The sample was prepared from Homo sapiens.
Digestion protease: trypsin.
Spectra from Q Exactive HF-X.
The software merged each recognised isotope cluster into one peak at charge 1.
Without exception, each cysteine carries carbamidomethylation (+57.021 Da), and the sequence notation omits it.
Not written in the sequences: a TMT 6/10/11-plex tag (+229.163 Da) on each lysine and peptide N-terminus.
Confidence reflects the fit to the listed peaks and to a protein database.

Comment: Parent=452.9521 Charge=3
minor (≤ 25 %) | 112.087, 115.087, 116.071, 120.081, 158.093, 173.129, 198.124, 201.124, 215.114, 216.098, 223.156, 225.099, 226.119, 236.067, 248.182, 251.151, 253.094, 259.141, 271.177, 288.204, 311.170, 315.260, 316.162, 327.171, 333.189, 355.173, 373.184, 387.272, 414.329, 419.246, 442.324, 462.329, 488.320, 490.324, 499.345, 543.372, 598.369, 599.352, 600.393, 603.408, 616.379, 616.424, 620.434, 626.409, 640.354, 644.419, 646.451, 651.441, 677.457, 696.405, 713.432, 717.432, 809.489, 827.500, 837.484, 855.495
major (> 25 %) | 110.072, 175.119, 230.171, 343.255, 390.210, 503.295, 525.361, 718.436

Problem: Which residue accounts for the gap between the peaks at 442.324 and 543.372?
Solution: Measured gap 101.048 versus residue mass 101.048: a match to threonine (T).

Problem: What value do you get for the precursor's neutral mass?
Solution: Using (m/z − 1.00728) × 3, the mass is 1355.834 Da.

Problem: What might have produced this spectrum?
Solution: IVTTPQTVLR (confident, 99%)

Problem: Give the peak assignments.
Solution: 175.119 -> y1 | 288.204 -> y2 | 387.272 -> y3 | 488.320 -> y4 | 616.379 -> y5 | 713.432 -> y6 | 343.255 -> b1 | 442.324 -> b2 | 543.372 -> b3 | 644.419 -> b4 | 158.093 -> y1-NH3 | 271.177 -> y2-NH3 | 598.369 -> y5-H2O | 599.352 -> y5-NH3 | 696.405 -> y6-NH3 | 525.361 -> b3-H2O | 626.409 -> b4-H2O | 315.260 -> a1 | 414.329 -> a2 | 616.424 -> a4 | 112.087 -> immonium R-NH3 | 230.171 -> intact tag

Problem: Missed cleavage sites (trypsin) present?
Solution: Missed cleavages: none.

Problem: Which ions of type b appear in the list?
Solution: b1, b2, b3 and b4.

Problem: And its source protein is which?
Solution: Large ribosomal subunit protein bL21m (MRPL21, Q7Z2W9), residues 185 to 194.

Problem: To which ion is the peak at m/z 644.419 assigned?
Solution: The peak at m/z 644.419 is b4: the first 4 residues (IVTT), charge 1+.